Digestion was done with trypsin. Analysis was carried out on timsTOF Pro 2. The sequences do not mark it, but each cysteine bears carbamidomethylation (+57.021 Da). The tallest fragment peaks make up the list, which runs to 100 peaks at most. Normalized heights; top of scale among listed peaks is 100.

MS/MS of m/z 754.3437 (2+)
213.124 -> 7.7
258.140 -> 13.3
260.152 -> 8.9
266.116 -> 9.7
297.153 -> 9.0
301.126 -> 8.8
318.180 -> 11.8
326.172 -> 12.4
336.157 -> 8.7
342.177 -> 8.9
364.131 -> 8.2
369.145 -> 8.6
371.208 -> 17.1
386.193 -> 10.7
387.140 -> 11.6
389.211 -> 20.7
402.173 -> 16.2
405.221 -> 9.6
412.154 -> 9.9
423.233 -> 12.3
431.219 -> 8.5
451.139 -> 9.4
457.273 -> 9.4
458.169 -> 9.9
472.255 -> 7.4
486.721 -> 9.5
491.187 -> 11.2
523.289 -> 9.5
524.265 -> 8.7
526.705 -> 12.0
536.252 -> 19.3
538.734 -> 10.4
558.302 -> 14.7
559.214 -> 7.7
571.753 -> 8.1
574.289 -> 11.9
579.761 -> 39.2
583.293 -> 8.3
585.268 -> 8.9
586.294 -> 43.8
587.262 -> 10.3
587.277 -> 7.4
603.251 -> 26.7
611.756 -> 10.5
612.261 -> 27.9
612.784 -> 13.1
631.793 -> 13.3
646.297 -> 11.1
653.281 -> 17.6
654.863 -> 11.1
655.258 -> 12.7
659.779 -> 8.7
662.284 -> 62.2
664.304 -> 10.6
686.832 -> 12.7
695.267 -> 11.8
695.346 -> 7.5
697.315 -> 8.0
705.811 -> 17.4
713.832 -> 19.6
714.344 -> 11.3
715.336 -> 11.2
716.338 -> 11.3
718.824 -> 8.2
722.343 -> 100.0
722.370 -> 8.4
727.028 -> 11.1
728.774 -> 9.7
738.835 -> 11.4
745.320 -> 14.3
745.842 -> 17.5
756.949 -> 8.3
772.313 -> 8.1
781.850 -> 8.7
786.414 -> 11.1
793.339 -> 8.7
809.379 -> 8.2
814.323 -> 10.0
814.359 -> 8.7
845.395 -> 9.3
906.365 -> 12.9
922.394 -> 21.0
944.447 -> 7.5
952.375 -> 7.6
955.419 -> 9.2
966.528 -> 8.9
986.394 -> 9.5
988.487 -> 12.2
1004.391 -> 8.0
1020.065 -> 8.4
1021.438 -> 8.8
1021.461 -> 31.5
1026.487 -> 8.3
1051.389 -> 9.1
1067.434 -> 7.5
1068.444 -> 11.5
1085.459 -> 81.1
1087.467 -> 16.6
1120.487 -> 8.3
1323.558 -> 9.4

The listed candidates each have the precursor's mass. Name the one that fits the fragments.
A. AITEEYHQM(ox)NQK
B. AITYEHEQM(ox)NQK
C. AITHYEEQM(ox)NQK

Answer: C, AITHYEEQM(ox)NQK.

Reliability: 0.99
Peak assignments:
- y2-NH3, 258.140
- y3, 389.211
- int. THY, 402.173
- b4-H2O, 405.221
- b4, 423.233
- b8++, 486.721
- y4, 536.252
- a5, 558.302
- int. HYEE, 559.214
- y9-CH4SO++, 579.761
- b5, 586.294
- y9-NH3++, 603.251
- y9++, 611.756
- y10-H2O++, 653.281
- y10++, 662.284
- y5, 664.304
- b6-H2O, 697.315
- b6, 715.336
- y11++, 718.824
- precursor-CH4SO++, 722.343
- y6, 793.339
- y7, 922.394
- b8-NH3, 955.419
- y8-H2O, 1067.434
- y8, 1085.459
- y10, 1323.558